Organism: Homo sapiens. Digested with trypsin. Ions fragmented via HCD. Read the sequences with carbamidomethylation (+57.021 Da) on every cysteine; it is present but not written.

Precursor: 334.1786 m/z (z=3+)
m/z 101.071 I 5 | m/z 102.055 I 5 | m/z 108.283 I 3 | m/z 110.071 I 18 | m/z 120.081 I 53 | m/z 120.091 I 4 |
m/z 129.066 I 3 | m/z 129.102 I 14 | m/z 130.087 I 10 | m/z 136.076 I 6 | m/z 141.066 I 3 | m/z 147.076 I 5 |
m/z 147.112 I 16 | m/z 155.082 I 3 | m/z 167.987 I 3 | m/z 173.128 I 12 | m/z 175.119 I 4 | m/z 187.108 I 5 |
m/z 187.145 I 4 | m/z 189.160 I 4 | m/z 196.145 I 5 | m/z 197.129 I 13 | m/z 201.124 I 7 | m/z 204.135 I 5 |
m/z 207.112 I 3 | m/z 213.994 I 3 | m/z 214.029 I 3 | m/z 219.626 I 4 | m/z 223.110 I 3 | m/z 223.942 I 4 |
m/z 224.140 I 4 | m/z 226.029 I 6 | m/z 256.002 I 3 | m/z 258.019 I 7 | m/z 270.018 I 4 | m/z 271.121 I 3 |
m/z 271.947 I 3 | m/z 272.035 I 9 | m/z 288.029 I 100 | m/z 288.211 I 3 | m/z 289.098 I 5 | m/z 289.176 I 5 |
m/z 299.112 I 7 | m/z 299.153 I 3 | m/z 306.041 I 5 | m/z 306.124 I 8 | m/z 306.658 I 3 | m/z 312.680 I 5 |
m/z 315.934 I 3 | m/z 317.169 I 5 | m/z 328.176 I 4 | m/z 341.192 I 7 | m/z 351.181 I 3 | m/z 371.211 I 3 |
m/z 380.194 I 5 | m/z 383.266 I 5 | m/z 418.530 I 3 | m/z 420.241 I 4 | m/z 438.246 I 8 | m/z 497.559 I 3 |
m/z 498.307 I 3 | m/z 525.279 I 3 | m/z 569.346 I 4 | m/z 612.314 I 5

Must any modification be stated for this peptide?
No, nothing to report.

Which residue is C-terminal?
Lysine, written K.

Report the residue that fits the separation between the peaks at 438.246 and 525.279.
Difference 87.033, in line with serine (S) (residue mass 87.032).

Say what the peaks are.
a1 101.071, imm. H 110.071, imm. F 120.081, y1-18 129.102, y1-17 130.087, y1 147.112, y2-17 187.108, y2 204.135, y4^2 219.626, b2-18 224.140, y6^2 306.658, precursor-18^3 328.176, y3 341.192, b3-18 371.211, y7^2 380.194, y4 438.246, y5 525.279, y6 612.314

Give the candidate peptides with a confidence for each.
QLFSSPHGK
Probability correct: 99%